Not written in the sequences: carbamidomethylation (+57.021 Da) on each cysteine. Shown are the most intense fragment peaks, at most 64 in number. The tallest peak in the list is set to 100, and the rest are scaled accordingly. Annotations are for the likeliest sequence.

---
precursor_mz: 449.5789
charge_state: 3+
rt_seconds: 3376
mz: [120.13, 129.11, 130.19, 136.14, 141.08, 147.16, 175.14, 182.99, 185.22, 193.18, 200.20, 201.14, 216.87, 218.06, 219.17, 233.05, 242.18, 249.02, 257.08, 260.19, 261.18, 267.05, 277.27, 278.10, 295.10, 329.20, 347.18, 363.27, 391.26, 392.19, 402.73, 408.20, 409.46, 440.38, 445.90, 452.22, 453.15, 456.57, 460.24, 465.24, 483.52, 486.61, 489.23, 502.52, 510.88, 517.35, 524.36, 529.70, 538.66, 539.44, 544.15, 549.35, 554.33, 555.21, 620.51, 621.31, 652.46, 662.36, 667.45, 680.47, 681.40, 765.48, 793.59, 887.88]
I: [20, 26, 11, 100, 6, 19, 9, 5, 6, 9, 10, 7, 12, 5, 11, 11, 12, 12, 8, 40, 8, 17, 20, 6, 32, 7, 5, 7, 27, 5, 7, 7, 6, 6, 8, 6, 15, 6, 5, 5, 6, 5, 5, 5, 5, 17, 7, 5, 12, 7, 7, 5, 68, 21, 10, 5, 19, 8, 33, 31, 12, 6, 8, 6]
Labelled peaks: 147.16 = y(1) +K, 260.19 = y(2) +L, 391.26 = y(3) +M, 554.33 = y(4) +Y, 667.45 = y(5) +I, 329.20 = b(3) +KVT, 460.24 = b(4) +M, 517.35 = b(5) +G, 680.47 = b(6) +Y, 793.59 = b(7) +I, 129.11 = y(1)-H2O, 242.18 = y(2)-H2O, 662.36 = b(6)-H2O, 200.20 = a(2), 136.14 = immonium Y, 392.19 = y(3) 13C, 555.21 = y(4) 13C, 681.40 = b(6) 13C
Match: KVTMGYIYMLK
Confidence in the match: confident
Chemical formula: C63H103N13O15S2
Calculated mass: 1345.7138 Da
Explained intensity: 53%
Cleavages seen: 8 of 10
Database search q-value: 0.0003
Protein match: DNA-directed RNA polymerase subunit beta (rpoB, A9W8N8)
Species: Methylorubrum extorquens
Neutral mass: 1345.715 Da
Order not shown by the fragments: K1-T3

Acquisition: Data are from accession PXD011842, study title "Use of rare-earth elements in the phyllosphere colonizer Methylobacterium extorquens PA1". The sample was prepared from Methylorubrum extorquens PA1. The study examines how rare-earth elements such as La3+ regulate methanol dehydrogenases and other proteins in the phyllosphere bacterium Methylobacterium extorquens PA1. Proteomes of bacteria recovered from Arabidopsis thaliana leaves (in planta) were compared with those of bacteria grown on plates, and La3+-regulated proteins were identified in defined media. Cells lysed in 8 M urea by sonication, reduced with TCEP, alkylated with iodoacetamide, trypsin-digested, C18-desalted; nanoLC on a 50 cm EASY-Spray C18 column, Orbitrap Fusion DDA top-speed with HCD and ion-trap MS2. The sample: strain: PA1; material: bacterial cells. Proteolytic enzyme: trypsin. The measurements used Orbitrap Fusion as the mass spectrometer and HCD for fragmentation. MS2 resolution: low (0.5 m/z tolerance).